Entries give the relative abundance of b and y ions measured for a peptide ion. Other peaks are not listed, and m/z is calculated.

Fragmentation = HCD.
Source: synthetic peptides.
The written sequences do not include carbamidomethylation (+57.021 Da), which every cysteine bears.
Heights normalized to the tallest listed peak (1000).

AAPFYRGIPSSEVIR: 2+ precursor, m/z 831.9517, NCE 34
143.081(70) [b2]
175.119(900) [y1]
240.134(140) [b3]
288.203(90) [y2]
387.203(60) [b4]
387.271(350) [y3]
516.314(20) [y4]
550.266(50) [b5]
557.322(50) [y10²⁺]
688.354(30) [b13²⁺]
690.378(70) [y6]
706.367(180) [b6]
712.388(30) [y12²⁺]
760.915(350) [y13²⁺]
763.389(40) [b7]
787.431(1000) [y7]
796.433(50) [y14²⁺]
876.473(250) [b8]
900.515(90) [y8]
957.536(590) [y9]
1060.557(30) [b10]
1147.589(40) [b11]
1276.632(400) [b12]
1375.700(170) [b13]
1488.785(150) [b14]

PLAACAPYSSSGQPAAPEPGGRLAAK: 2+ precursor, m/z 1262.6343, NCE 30
211.144(158) [b2]
282.181(368) [b3]
353.218(316) [b4]
513.249(316) [b5]
584.286(579) [b6]
769.468(790) [y8]
844.402(105) [b8]
931.434(105) [b9]
970.995(211) [y20²⁺]
995.563(1000) [y10]
1006.513(53) [y21²⁺]
1066.600(316) [y11]
1086.529(105) [y22²⁺]
1105.498(53) [b11]
1122.047(105) [y23²⁺]
1157.566(105) [y24²⁺]
1234.690(842) [y13]
1290.578(211) [b13]
1419.770(53) [y15]
1506.802(53) [y16]
1529.705(105) [b16]
1593.834(53) [y17]
1940.982(105) [y20]

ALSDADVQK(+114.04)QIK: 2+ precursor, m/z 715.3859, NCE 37
147.113(440) [y1]
185.128(1000) [b2]
260.197(180) [y2]
272.160(150) [b3]
387.187(120) [b4]
388.255(310) [y3]
429.264(40) [y6²⁺]
522.296(50) [y8²⁺]
573.251(70) [b6]
630.393(940) [y4]
758.452(780) [y5]
857.520(670) [y6]
972.547(680) [y7]
1043.584(470) [y8]
1158.611(270) [y9]
1245.643(740) [y10]

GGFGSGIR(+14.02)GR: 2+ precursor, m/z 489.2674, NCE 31
115.050(130) [b2]
175.119(540) [y1]
232.140(580) [y2]
262.119(650) [b3]
286.685(250) [y5²⁺]
319.140(290) [b4]
330.201(120) [y6²⁺]
358.712(620) [y7²⁺]
406.172(130) [b5]
432.246(1000) [y8²⁺]
460.757(470) [y9²⁺]
572.363(110) [y5]
659.395(170) [y6]
716.416(440) [y7]
746.394(150) [b8]
803.416(290) [b9]